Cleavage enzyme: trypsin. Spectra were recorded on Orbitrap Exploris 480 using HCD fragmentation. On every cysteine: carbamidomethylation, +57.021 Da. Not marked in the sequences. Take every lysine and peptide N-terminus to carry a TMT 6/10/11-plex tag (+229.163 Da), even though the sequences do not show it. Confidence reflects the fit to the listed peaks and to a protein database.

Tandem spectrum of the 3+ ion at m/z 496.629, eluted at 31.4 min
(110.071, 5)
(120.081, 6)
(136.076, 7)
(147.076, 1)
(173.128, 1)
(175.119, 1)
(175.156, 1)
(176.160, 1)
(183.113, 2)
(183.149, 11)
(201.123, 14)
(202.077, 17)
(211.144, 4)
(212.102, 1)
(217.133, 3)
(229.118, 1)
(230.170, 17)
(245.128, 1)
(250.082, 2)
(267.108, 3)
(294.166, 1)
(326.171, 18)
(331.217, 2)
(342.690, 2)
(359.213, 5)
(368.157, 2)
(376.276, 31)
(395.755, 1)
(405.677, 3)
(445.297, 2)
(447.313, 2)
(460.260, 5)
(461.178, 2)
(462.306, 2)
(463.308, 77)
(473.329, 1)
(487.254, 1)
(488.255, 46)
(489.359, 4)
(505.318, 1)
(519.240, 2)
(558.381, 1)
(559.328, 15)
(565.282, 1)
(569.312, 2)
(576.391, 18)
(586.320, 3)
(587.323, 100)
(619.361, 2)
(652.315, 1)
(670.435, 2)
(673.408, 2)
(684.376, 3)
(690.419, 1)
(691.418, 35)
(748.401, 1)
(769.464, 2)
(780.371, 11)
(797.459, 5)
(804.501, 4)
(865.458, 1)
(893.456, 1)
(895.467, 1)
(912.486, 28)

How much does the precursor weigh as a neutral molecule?
Computed: 1486.865 Da. Method: (m/z − 1.00728) × 3.

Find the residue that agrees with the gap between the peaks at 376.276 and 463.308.
Subtraction gives 87.032, which matches the residue mass of serine (S) (87.032).

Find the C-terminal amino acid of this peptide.
Lysine [K].

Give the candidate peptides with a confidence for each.
EEVPIDISK [0.99]

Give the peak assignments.
IS-CO internal 173.128
IS-H2O internal 183.113
PI-CO internal 183.149
IS internal 201.123
PI internal 211.144
EV internal 229.118
tag ion 230.170
EVP internal 326.171
a1 331.217
b1 359.213
y1 376.276
y2-H2O 445.297
a2 460.260
y2 463.308
b2 488.255
y3-H2O 558.381
a3 559.328
b3-H2O 569.312
y3 576.391
b3 587.323
y4-H2O 673.408
b4 684.376
y4 691.418
a5 769.464
b5 797.459
y5 804.501
b6 912.486

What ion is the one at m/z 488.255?
The annotation at m/z 488.255 is b2, which stands for the first 2 residues (EE), charge 1+.